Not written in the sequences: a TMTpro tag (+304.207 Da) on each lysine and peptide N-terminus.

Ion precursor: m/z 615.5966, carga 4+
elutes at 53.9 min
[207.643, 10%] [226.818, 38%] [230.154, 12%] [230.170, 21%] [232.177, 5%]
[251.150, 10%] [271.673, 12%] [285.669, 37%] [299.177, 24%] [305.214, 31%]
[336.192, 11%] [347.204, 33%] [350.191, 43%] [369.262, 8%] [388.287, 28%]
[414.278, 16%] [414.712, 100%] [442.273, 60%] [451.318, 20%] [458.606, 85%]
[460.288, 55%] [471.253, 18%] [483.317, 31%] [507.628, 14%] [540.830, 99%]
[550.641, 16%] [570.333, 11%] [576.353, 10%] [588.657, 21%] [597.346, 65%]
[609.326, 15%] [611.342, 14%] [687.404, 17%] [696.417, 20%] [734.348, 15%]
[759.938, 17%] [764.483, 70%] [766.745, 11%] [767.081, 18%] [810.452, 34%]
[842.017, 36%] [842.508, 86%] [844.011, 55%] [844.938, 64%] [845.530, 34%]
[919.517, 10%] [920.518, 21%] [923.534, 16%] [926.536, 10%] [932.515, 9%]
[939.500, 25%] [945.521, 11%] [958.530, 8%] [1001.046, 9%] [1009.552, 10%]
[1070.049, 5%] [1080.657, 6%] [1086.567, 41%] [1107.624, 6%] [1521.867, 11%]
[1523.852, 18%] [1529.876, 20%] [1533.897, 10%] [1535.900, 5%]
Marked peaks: internal HL at 251.150; b(2)^2+ at 285.669; y(5)^2+ at 299.177; intact tag at 305.214; y(3) at 347.204; b(3)^2+ at 350.191; a(1) at 414.278; b(4)^2+ at 414.712; b(1) at 442.273; b(6)^3+ at 458.606; y(4) at 460.288; b(5)^2+ at 471.253; b(7)^3+ at 507.628; b(8)^3+ at 550.641; b(2) at 570.333; b(9)^3+ at 588.657; y(5) at 597.346; prec-NH3^4+ at 611.342; b(6)^2+ at 687.404; y(6) at 696.417; y(10)^2+ at 759.938; y(7) at 810.452; y(8) at 939.500; y(13)^2+ at 945.521; y(14)-NH3^2+ at 1001.046; y(14)^2+ at 1009.552; y(9) at 1086.567
Best match: HQEELKFENVHLATR, high
Formula: C97[13C]14H177N27[15N]4O31 | Calculated monoisotopic mass: 2458.3578 Da | Precursor error: -0.2 ppm | Protein match: succinate dehydrogenase (sdhA, Q6MRQ0) | Protein's organism: Bdellovibrio bacteriovorus | Precursor neutral mass: 2458.357 Da

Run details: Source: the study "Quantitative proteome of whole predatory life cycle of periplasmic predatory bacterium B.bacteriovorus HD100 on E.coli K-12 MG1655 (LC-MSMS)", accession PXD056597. Material from Bdellovibrio bacteriovorus HD100 was analysed. Enzymatic digestion was performed using trypsin. What were the spectra measured on? Orbitrap Fusion Lumos.